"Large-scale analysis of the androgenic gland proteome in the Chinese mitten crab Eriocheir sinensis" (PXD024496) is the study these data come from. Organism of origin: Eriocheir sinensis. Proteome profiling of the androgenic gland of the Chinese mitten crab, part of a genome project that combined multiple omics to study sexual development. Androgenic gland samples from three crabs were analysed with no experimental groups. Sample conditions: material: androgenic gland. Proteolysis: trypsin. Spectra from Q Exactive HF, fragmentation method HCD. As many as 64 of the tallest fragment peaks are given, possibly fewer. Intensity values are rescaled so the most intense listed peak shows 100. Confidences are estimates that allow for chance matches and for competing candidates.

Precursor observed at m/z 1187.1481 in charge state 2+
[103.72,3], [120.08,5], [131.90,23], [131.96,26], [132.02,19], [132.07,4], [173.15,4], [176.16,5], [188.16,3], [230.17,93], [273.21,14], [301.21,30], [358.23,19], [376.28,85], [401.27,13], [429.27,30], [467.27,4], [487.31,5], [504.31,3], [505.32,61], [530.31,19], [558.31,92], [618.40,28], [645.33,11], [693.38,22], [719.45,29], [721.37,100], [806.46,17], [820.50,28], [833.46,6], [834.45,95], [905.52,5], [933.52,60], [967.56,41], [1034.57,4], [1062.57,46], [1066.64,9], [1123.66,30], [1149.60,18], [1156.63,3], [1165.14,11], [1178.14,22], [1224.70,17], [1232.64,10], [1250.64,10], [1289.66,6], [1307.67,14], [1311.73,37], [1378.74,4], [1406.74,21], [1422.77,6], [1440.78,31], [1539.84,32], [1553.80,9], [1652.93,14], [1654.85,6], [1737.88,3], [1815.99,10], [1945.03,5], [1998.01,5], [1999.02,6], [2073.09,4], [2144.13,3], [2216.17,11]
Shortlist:
1. (tmt)-AGAEYIVESTGVFTTIEK(tmt) (firm)
Mass error: -2.7 ppm; Matched intensity: 90%; Precursor neutral mass: 2372.282 Da
Peak annotations: 721.37 (b5+) | 834.45 (b6+) | 230.17 (tag ion) | 558.31 (b4+) | 376.28 (y1+) | 505.32 (y2+) | 933.52 (b7+) | 1062.57 (b8+) | 967.56 (y6+) | 1311.73 (y10+) | 1539.84 (y12+) | 1440.78 (y11+) | 429.27 (b3+) | 1123.66 (y8+) | 301.21 (b1+) | 719.45 (y4+) | 820.50 (y5+) | 618.40 (y3+) | 1178.14 (p-H2O++) | 693.38 (a5+) | 1406.74 (b12+) | 358.23 (b2+) | 530.31 (a4+) | 1149.60 (b9+) | 806.46 (a6+) | 1224.70 (y9+) | 1307.67 (b11+) | 273.21 (a1+) | 1652.93 (y13+) | 401.27 (a3+) | 1250.64 (b10+) | 1232.64 (b10-H2O+) | 1815.99 (y14+) | 1066.64 (y7+) | 1553.80 (b13+) | 1999.02 (b17+ M+1) | 1289.66 (b11-H2O+) | 1422.77 (y11-H2O+) | 1654.85 (b14+) | 1945.03 (y15+) | 487.31 (y2-H2O+) | 905.52 (a7+) | 120.08 (immonium F) | 1998.01 (b17+) | 2073.09 (y17+) | 1378.74 (a12+) | 1034.57 (a8+) | 1737.88 (b15-H2O+)